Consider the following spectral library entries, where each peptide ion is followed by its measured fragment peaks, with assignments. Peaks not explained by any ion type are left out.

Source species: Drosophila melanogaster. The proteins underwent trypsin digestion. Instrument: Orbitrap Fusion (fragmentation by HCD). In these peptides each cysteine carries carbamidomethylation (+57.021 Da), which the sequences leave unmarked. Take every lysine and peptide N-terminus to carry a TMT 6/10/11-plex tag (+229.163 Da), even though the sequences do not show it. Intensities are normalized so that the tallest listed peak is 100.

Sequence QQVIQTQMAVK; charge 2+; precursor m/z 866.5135
[200.1389,4] int. QV-CO, [212.1026,3] int. QT-H2O, [228.1338,5] int. QV, [230.1133,7] int. QT, [230.1697,100] tag ion
[330.2332,26] a1, [358.2282,58] b1, [376.2751,73] y1, [432.1904,3] int. TQMA, [458.2918,17] a2
[475.3435,29] y2, [486.2866,90] b2, [546.3807,31] y3, [557.3601,27] a3, [585.3550,79] b3
[670.4454,6] a4, [677.4208,29] y4, [698.4387,61] b4, [788.4518,8] y5-NH3, [798.5028,7] a5
[805.4802,18] y5, [826.4974,40] b5, [857.5082,4] precursor-H2O²⁺, [857.9986,19] precursor-NH3²⁺, [899.5496,3] a6
[906.5266,33] y6, [909.5322,5] b6-H2O, [927.5457,18] b6, [1016.5731,4] y7-H2O, [1017.5574,9] y7-NH3
[1027.6075,4] a7, [1034.5854,32] y7, [1037.5929,7] b7-H2O, [1038.5790,3] b7-NH3, [1055.6028,24] b7
[1147.6696,29] y8, [1158.6438,4] a8, [1169.6135,4] b8-NH3, [1186.6443,19] b8, [1240.6516,3] b9-NH3
[1246.7404,10] y9, [1257.6787,23] b9, [1356.7490,9] b10, [1374.7936,10] y10
Conf.: 0.99

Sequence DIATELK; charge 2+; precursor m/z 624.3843
[230.1698,100] tag ion, [345.1967,93] b1, [376.2755,58] y1, [430.2861,27] a2, [458.2810,41] b2
[489.3596,33] y2, [529.3185,37] b3, [602.3711,10] a4, [612.3569,9] b4-H2O, [615.3799,9] precursor-H2O²⁺
[618.4027,16] y3, [630.3657,26] b4, [719.4505,26] y4, [731.4130,13] a5, [741.3975,8] b5-H2O
[759.4082,50] b5, [790.4865,36] y5, [872.4928,21] b6, [903.5710,27] y6
Conf.: 0.99

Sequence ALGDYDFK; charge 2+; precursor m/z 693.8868
[120.0806,5] F immonium, [136.0754,7] Y immonium, [230.1695,100] tag ion, [273.2107,24] a1, [301.2065,47] b1
[376.2748,25] y1, [386.2971,7] a2, [414.2916,17] b2, [471.3126,8] b3, [523.3434,50] y2
[586.3386,39] b4, [638.3693,6] y3, [749.3999,8] b5, [801.4332,14] y4, [864.4312,25] b6
[973.4799,7] y6, [1086.5640,5] y7
Conf.: 0.99

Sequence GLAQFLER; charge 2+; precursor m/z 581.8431
[112.0867,10] R-NH3 immonium, [120.0806,61] F immonium, [157.1078,4] y1-H2O, [158.0923,16] y1-NH3, [175.1187,100] y1
[200.1026,10] int. AQ, [215.1385,7] int. LE-CO, [230.1696,33] tag ion, [233.1644,5] int. FL-CO, [243.1332,5] int. LE
[259.1958,3] a1, [261.1592,4] int. FL, [287.1344,9] y2-NH3, [287.1907,15] b1, [304.1611,5] y2
[347.1704,6] int. AQF, [372.2801,13] a2, [400.2174,4] y3-NH3, [400.2755,29] b2, [417.2449,7] y3
[460.2534,3] int. LAQF, [471.3126,40] b3, [564.3127,6] y4, [571.3769,14] a4, [599.3710,98] b4
[692.3739,3] y5, [718.4447,27] a5, [746.4396,60] b5, [763.4082,18] y6, [831.5296,4] a6
[859.5239,16] b6, [876.4927,6] y7, [960.5668,4] a7, [988.5688,5] b7
Conf.: 0.99

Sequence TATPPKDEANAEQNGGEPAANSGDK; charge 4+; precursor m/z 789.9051
[141.1019,72] int. PA-CO, [169.0969,59] int. PA, [186.0866,21] int. AN, [230.1693,81] tag ion, [240.1333,24] int. PAA
[354.1775,20] int. PAAN, [376.2759,64] y1, [402.2544,21] b2, [486.2558,28] y8-NH3²⁺, [491.3023,31] y2
[494.7656,71] y8²⁺, [503.3024,88] b3, [527.8381,35] b6²⁺, [548.3234,81] y3, [585.3503,41] b7²⁺
[635.3561,87] y4, [649.8708,55] b8²⁺, [685.3914,42] b9²⁺, [732.3761,18] y5-NH3, [742.4097,100] b10²⁺
[749.3987,65] y5, [777.9305,67] b11²⁺, [778.4299,82] b11²⁺ M+1, [820.4374,55] y6, [842.4506,47] b12²⁺
[842.9503,78] b12²⁺ M+1, [891.4731,37] y7, [906.4838,34] b13²⁺, [963.4984,25] b14²⁺, [988.5245,92] y8
[1020.5211,34] b16²⁺, [1076.5308,23] b17-NH3²⁺, [1085.0410,60] b17²⁺
Conf.: 0.99

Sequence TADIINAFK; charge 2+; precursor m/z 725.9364
[120.0810,9] F immonium, [230.1696,100] tag ion, [376.2751,38] y1, [517.2826,41] b3, [630.3658,13] b4
[691.3979,13] y4-NH3, [708.4241,16] y4, [857.4992,9] b6, [928.5319,9] b7, [934.5890,8] y6
[1049.6110,8] y7
Conf.: 0.99